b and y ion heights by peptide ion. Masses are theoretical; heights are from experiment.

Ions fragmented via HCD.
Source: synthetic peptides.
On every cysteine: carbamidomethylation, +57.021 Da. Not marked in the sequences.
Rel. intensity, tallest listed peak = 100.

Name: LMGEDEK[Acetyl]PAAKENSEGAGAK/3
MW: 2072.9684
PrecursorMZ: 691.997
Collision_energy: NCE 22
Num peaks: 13
245.132 15 b_2
302.153 2 b_3
431.196 3 b_4
495.746 1 y_10^2
546.223 1 b_5
615.310 8 y_13^2
700.362 4 y_14^2
764.884 5 y_15^2
822.397 14 y_16^2
845.371 1 b_7
886.919 4 y_17^2
915.429 100 y_18^2
980.949 9 y_19^2

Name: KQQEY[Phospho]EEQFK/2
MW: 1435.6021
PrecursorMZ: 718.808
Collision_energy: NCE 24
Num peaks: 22
147.113 34 y_1
257.161 31 b_2
294.181 55 y_2
385.219 20 b_3
422.240 28 y_3
508.192 10 b_7^2
514.262 15 b_4
526.702 7 y_7^2
551.282 25 y_4
572.221 12 b_8^2
590.732 3 y_8^2
645.756 68 b_9^2
654.761 100 y_9^2
757.292 9 b_5
886.334 23 b_6
923.355 29 y_6
1015.377 31 b_7
1052.397 27 y_7
1143.435 44 b_8
1180.456 17 y_8
1290.504 43 b_9
1308.514 10 y_9

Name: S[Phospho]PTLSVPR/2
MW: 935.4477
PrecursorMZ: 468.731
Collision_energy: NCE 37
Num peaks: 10
175.119 14 y_1
265.058 7 b_2
272.172 33 y_2
366.106 1 b_3
371.240 12 y_3
385.232 1 y_7^2
458.272 100 y_4
571.356 53 y_5
672.404 14 y_6
769.457 1 y_7

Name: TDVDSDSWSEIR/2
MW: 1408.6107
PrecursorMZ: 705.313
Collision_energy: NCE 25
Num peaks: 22
175.119 12 y_1
217.082 69 b_2
288.203 15 y_2
316.150 24 b_3
417.246 9 y_3
431.177 21 b_4
504.278 33 y_4
518.209 7 b_5
547.741 1 y_9^2
597.275 18 y_10^2
633.236 7 b_6
654.789 2 y_11^2
690.357 25 y_5
720.268 5 b_7
777.389 35 y_6
892.416 32 y_7
906.348 4 b_8
979.448 58 y_8
1094.475 100 y_9
1193.543 33 y_10
1235.506 1 b_11
1308.570 3 y_11

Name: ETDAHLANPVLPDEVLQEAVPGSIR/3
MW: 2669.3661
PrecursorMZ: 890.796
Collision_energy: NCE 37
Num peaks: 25
175.119 13 y_1
265.158 2 y_5^2
288.203 2 y_2
426.696 2 b_8^2
432.257 3 y_4
475.222 6 b_9^2
524.757 2 b_10^2
529.309 100 y_5
628.378 20 y_6
667.305 20 b_6
699.415 34 y_7
738.342 18 b_7
828.457 30 y_8
852.385 46 b_8
949.437 5 b_9
956.516 29 y_9
1048.506 17 b_10
1069.600 23 y_10
1161.590 24 b_11
1168.668 4 y_11
1297.711 2 y_12
1412.738 2 y_13
1509.791 15 y_14
1601.781 1 b_15
1622.875 2 y_15

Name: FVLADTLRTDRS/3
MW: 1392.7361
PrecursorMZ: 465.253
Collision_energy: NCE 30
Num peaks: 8
106.050 2 y_1
247.144 8 b_2
262.151 4 y_2
424.733 11 y_7^2
482.246 3 y_8^2
517.765 17 y_9^2
574.307 100 y_10^2
623.841 15 y_11^2

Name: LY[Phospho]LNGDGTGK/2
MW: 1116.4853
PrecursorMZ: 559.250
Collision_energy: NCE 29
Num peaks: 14
147.113 24 y_1
204.134 20 y_2
305.182 4 y_3
357.121 97 b_2
362.203 21 y_4
470.205 19 b_3
477.230 4 y_5
534.252 26 y_6
584.248 8 b_4
641.269 2 b_5
648.295 46 y_7
756.296 3 b_6
761.379 100 y_8
1004.408 43 y_9